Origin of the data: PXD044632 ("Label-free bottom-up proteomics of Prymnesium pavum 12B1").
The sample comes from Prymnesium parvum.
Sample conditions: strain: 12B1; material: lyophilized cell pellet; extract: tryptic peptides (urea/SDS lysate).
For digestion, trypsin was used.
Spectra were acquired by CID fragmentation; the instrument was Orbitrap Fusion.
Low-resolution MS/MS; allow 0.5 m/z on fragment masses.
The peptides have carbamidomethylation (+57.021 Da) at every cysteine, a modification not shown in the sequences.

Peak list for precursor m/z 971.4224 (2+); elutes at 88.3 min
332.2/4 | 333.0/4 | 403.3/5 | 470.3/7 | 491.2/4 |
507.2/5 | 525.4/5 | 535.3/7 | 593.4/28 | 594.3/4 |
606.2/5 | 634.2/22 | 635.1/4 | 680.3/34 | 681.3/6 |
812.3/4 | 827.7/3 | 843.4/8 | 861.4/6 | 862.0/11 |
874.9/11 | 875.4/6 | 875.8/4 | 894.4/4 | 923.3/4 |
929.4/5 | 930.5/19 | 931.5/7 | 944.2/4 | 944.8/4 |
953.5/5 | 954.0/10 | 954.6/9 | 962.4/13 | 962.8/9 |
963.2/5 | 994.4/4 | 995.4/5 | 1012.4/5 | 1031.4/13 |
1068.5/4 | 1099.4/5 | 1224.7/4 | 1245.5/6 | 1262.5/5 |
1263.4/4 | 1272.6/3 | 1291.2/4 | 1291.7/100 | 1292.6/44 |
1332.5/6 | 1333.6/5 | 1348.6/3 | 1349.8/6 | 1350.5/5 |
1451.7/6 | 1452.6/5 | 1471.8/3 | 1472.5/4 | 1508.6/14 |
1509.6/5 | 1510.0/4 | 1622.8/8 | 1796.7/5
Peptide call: GYVNGCPYTSYSPYWK
P(correct): 99%
PTMs: only the fixed ones
Protein match: Uncharacterized protein (AB1Y20_002388, A0AB34J8X6)
Organism: Prymnesium parvum
Observed mass: 1940.830 Da
Matched peaks: y10 (1291.7), y10 M+1 (1292.6), y5 (680.3), y4 (593.4), b6-NH3 (634.2), y7 (930.5), y12 (1508.6), y8 (1031.4), p-H2O++ (962.4), y6 (843.4), y13 (1622.8), y7 M+1 (931.5), y5 M+1 (681.3), b11-NH3 (1245.5), y11 (1451.7), b12-NH3 (1332.5), y14++ (861.4), b11 (1262.5), b9 (1012.4), b9-NH3 (995.4), y12 M+1 (1509.6), y11 M+1 (1452.6), b12-NH3 M+1 (1333.6), b10 (1099.4), y4 M+1 (594.3), b5 (491.2), b9-H2O (994.4), b8-NH3 (894.4), b11 M+1 (1263.4), b6-NH3 M+1 (635.1)